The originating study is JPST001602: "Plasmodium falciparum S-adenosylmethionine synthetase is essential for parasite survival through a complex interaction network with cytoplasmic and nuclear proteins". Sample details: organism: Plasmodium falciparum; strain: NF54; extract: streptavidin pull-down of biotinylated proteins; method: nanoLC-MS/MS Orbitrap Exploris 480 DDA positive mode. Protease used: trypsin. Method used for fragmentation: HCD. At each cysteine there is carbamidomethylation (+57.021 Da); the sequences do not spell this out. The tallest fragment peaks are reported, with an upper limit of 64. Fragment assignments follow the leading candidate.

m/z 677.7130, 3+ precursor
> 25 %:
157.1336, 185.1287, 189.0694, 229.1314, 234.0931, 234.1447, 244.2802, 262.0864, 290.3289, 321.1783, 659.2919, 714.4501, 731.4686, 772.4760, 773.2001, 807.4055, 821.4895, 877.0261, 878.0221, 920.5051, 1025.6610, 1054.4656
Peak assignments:
  234.0931 a2
  234.1447 y2
  262.0864 b2
  321.1783 y3
  714.4501 y13++
  731.4686 y7
  821.4895 y15++
  877.0261 y16-NH3++
Putative peptide: CTQVDINEKVIALLLSSK
Estimated confidence: 90%
Mods: only the fixed ones
Formula: C88H155N23O29S
Intensity explained: 38%
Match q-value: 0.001
Neutral mass: 2030.117 Da
Residues the ladder does not order: C1-T2, V4-D5, I6-I11, A12-L15, S17-K18